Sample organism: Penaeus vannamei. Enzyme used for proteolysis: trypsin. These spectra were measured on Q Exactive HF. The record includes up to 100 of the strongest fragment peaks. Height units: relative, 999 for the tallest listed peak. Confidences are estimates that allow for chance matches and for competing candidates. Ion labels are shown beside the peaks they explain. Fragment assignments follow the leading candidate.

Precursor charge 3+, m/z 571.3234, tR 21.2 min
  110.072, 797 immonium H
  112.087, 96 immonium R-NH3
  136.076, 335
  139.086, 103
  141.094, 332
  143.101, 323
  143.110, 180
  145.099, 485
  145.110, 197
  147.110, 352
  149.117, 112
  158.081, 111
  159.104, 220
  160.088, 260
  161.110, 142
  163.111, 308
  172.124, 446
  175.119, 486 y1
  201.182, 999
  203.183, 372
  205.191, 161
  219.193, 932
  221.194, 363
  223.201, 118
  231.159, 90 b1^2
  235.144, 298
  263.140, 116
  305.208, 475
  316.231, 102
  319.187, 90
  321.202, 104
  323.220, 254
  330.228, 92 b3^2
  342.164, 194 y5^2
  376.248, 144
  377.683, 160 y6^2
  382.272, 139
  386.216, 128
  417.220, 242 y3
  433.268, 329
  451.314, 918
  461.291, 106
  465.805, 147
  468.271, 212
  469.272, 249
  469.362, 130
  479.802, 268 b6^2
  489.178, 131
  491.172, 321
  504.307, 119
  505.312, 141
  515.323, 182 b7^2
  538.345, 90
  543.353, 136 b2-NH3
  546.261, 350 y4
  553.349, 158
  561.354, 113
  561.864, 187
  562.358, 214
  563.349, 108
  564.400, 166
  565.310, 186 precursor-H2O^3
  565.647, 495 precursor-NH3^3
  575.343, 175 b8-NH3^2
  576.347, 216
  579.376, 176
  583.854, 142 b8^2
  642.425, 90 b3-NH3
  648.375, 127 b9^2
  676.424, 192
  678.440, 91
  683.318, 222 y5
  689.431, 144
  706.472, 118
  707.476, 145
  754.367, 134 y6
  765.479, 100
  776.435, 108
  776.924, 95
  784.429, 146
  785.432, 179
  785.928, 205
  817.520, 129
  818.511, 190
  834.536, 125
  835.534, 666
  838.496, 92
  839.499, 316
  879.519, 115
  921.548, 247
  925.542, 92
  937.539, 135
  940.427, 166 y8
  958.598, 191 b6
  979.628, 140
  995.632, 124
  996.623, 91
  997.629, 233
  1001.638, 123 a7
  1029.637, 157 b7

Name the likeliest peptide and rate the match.
[+304.2054]-RVVLGEAHEQNR
Reliability: 0.99
Other contenders: none

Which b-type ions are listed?
b1, b3, b6, b7, b8 and b9.

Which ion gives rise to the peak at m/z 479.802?
m/z 479.802 corresponds to b6^2, i.e. the first 6 residues (RVVLGE), charge 2+.